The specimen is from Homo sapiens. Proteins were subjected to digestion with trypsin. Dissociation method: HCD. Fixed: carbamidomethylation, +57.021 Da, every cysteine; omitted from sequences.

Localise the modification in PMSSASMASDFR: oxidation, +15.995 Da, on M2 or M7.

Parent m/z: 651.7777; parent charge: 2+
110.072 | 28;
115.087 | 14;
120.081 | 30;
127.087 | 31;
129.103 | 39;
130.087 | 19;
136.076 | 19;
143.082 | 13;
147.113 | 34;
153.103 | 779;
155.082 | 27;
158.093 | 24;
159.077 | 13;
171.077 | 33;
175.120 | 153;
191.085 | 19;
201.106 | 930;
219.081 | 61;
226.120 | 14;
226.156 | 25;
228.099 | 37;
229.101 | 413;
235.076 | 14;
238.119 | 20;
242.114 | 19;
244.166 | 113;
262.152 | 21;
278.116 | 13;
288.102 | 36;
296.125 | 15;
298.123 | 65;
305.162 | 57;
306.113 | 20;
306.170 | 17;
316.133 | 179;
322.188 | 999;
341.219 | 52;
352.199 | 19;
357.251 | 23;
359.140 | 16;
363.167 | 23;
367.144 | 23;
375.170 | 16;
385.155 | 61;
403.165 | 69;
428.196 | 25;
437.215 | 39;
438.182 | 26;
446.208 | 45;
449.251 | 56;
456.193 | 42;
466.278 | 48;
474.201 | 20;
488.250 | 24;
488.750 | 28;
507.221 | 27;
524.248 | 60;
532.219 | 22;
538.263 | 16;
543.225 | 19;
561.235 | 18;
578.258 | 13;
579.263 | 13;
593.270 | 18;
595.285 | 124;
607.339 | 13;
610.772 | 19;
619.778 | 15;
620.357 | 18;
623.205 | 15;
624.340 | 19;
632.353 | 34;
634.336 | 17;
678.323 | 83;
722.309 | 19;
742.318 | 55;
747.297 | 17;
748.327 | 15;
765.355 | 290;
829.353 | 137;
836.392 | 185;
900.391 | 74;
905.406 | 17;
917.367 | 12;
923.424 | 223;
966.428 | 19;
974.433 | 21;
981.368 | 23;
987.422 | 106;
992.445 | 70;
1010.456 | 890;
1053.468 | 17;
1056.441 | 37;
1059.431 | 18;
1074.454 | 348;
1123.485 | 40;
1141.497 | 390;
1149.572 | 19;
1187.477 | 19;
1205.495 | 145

The modification must be on M7, not on M2, to fit b_2 at 229.101, b_3 at 316.133 and y_10 at 1074.454. The modification is placed on M7, which gives PMSSASM[Oxidation]ASDFR.

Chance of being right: 99%
Labelled peaks:
120.081  imm. F
158.093  y_1-NH3
159.077  int. SA
175.120  y_1
191.085  int. MS-CO
201.106  a_2
219.081  int. MS
229.101  b_2
235.076  int. SM[Oxidation]
288.102  int. MSS-H2O
298.123  b_3-H2O
305.162  y_2-NH3
306.113  int. MSS
316.133  b_3
322.188  y_2
375.170  a_4
385.155  b_4-H2O
403.165  b_4
437.215  y_3
446.208  a_5
456.193  b_5-H2O
474.201  b_5
507.221  y_4-NH3
524.248  y_4
543.225  b_6-H2O
561.235  b_6
578.258  y_5-NH3
595.285  y_5
619.778  parent-CH4SO++
678.323  y_6-CH4SO
742.318  y_6
765.355  y_7-CH4SO
829.353  y_7
836.392  y_8-CH4SO
900.391  y_8
917.367  b_10-CH4SO
923.424  y_9-CH4SO
981.368  b_10
987.422  y_9
1010.456  y_10-CH4SO
1056.441  y_10-H2O
1074.454  y_10
1141.497  y_11-CH4SO
1187.477  y_11-H2O
1205.495  y_11